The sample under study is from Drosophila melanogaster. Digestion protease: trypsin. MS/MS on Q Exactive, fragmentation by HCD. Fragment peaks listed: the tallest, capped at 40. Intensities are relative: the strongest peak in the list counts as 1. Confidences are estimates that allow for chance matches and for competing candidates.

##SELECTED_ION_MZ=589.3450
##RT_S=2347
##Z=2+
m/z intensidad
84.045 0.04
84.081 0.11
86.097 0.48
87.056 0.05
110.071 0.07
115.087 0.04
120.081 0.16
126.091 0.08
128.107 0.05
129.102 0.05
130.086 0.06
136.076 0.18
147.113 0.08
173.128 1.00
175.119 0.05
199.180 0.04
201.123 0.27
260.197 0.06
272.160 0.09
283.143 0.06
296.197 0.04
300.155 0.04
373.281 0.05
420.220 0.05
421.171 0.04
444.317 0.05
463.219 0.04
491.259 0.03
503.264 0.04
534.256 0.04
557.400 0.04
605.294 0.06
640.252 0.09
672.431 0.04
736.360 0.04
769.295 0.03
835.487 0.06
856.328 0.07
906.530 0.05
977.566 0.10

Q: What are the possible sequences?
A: SIAAYDIALLK
How sure: secure, 99%

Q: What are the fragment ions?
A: y1+ = 147.113; y2+ = 260.197; y3+ = 373.281; y4+ = 444.317; y5+ = 557.400; y6+ = 672.431; y7+ = 835.487; y8+ = 906.530; y9+ = 977.566; b2+ = 201.123; b3+ = 272.160; y1-H2O+ = 129.102; y1-NH3+ = 130.086; a2+ = 173.128; internal-DIA = 300.155; internal-AAYD = 421.171; internal-AYDI = 463.219; immonium K-NH3 = 84.081; immonium L/I = 86.097; immonium Y = 136.076

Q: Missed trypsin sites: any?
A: Zero missed sites.